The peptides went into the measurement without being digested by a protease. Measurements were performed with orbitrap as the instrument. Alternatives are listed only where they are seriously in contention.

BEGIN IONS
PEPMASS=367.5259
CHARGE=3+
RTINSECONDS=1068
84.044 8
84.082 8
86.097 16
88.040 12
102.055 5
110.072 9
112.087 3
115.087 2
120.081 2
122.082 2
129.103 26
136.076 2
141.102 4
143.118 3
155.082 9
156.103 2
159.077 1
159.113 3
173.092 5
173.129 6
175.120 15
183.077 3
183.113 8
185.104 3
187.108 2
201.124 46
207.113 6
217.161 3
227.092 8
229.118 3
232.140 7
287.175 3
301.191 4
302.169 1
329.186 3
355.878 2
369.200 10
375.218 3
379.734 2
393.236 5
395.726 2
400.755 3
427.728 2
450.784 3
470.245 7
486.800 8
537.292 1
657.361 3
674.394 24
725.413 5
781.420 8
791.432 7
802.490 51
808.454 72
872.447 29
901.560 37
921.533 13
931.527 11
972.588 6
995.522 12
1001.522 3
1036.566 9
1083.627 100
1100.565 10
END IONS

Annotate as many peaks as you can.
175.120: y1 +R; 232.140: y2 +G; 369.200: y3 +H; 185.104: y3²⁺; 470.245: y4 +T; 725.413: y6 +RV; 872.447: y7 +M[+15.9949]; 329.186: y8³⁺ +I; 229.118: b2 +DI; 808.454: y7-CH4SO; 427.728: y7-H2O²⁺; 921.533: y8-CH4SO; 88.040: a1; 201.124: a2; 1100.565: precursor; 86.097: immonium L/I; 110.072: immonium H; 112.087: immonium R-NH3

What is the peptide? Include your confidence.
DIM[+15.9949]RVTHGR (99%)